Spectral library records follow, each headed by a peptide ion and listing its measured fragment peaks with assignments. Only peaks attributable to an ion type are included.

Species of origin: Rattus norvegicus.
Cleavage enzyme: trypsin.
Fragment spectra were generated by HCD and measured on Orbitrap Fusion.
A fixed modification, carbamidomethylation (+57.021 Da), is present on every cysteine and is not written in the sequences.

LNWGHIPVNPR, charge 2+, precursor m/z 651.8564
110.071(0.054) = Imm-H
159.092(0.126) = Imm-W
175.119(0.066) = y1
195.088(0.044) = internal GH
223.154(0.028) = internal HI-CO
228.134(0.122) = b2
251.150(0.042) = internal HI
255.145(0.051) = y2-NH3
272.172(0.079) = y2
308.173(0.037) = internal GHI
381.166(0.065) = internal WGH
386.216(0.029) = y3
416.742(0.073) = y7²⁺
445.257(0.048) = y8²⁺
494.250(0.043) = internal WGHI
529.779(0.033) = y9-NH3²⁺
538.294(0.169) = y9²⁺
580.298(0.097) = a5
582.336(1.000) = y5
591.266(0.030) = b5-NH3
595.314(0.093) = y10²⁺
608.294(0.223) = b5
643.347(0.050) = prec-NH3²⁺
693.383(0.096) = a6
695.420(0.277) = y6
704.352(0.038) = b6-NH3
721.378(0.189) = b6
832.478(0.153) = y7
889.501(0.259) = y8
1075.578(0.096) = y9
Chance of being right: 99%

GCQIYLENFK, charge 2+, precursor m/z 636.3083
120.081(0.474) = Imm-F
129.102(1.000) = y1-H2O
136.076(0.284) = Imm-Y
147.113(0.098) = y1
190.065(0.146) = a2
218.059(0.392) = b2
294.180(0.107) = y2
346.118(0.371) = b3
408.223(0.146) = y3
518.777(0.179) = y8-H2O²⁺
519.266(0.125) = y4-H2O
537.265(0.245) = y4
650.358(0.217) = y5
813.412(0.716) = y6
926.500(0.447) = y7
1037.536(0.253) = y8-NH3
1054.562(0.275) = y8
Chance of being right: 99%

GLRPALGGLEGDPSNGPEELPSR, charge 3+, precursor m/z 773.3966
157.097(0.038) = internal PS-CO
169.097(0.034) = internal PA
175.120(0.053) = y1
185.093(0.096) = internal PS
262.150(0.033) = y2
284.125(0.035) = internal GPE
299.137(0.060) = internal PSN
327.214(0.123) = b3
356.153(0.065) = internal PSNG
359.203(0.547) = y3
361.719(0.073) = b8²⁺
414.216(0.147) = y7²⁺
418.262(0.066) = b9²⁺
442.724(0.031) = y8²⁺
472.289(0.236) = y4
482.783(0.051) = b10²⁺
495.302(0.058) = b5
511.292(0.041) = b11²⁺
568.806(0.050) = b12²⁺
582.787(0.073) = y11-H2O²⁺
583.280(0.220) = y11-NH3²⁺
591.790(0.699) = y11²⁺
601.333(0.130) = y5
608.389(0.089) = b6
617.332(0.047) = b13²⁺
640.797(0.031) = y12-NH3²⁺
665.405(0.095) = b7
722.430(0.327) = b8
730.370(0.069) = y6
746.383(0.091) = b16²⁺
767.730(0.045) = prec-NH3³⁺
807.522(0.066) = a9
810.398(0.063) = y7-NH3
827.426(0.356) = y7
835.512(0.299) = b9
884.445(0.388) = y8
936.567(0.051) = a10
964.562(0.207) = b10
980.484(0.036) = b20²⁺
998.490(0.167) = y9
1021.568(0.100) = b11
1068.501(0.060) = y10-NH3
1085.521(0.187) = y10
1118.595(0.067) = b12-H2O
1136.604(1.000) = b12
1164.560(0.033) = y11-H2O
1165.558(0.144) = y11-NH3
1182.572(0.432) = y11
1320.680(0.051) = b14
1354.626(0.063) = y13
1355.633(0.067) = y13 M+1
1434.738(0.067) = b15
1491.750(0.049) = b16
Chance of being right: 99%